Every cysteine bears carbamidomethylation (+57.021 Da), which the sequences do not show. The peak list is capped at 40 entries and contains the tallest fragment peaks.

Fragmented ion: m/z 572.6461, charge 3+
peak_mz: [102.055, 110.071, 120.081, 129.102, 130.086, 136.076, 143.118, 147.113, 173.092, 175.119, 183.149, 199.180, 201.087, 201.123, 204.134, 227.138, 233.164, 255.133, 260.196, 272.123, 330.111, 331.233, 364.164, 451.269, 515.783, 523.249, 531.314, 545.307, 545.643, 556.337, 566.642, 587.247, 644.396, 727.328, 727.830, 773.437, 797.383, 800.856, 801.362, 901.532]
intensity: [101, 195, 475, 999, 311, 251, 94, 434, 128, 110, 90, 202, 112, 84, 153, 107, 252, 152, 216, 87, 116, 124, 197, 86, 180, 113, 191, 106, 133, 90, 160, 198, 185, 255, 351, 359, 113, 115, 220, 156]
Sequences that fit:
#1 EAM(+15.99)KEPIKEIGE(+14.02)ALK	good, 85%
Mods: oxidation on M3 and methylation on E12
Chemical formula: C75H130N18O25S
Calculated monoisotopic mass: 1714.9175 Da
Intensity explained: 52%
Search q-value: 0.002
Measured neutral mass: 1714.916 Da
Residues the ladder does not order: E1-A2, M3-E5, P6-I7, G11-E12
Marked peaks: a1 = 102.055, y1-H2O = 129.102, y1-NH3 = 130.086, y1 = 147.113, a2 = 173.092, b2 = 201.087, y2 = 260.196, internal GE(+14.02)A = 272.123, b3-H2O = 330.111, y3 = 331.233, y8++ = 451.269, y5 = 531.314, y10++ = 556.337, precursor-H2O+++ = 566.642, b5-H2O = 587.247, y6 = 644.396, y7 = 773.437, b7-H2O = 797.383, y8 = 901.532

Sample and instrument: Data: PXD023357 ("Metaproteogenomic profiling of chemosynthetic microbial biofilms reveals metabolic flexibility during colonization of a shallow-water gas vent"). Digestion of the proteins employed trypsin.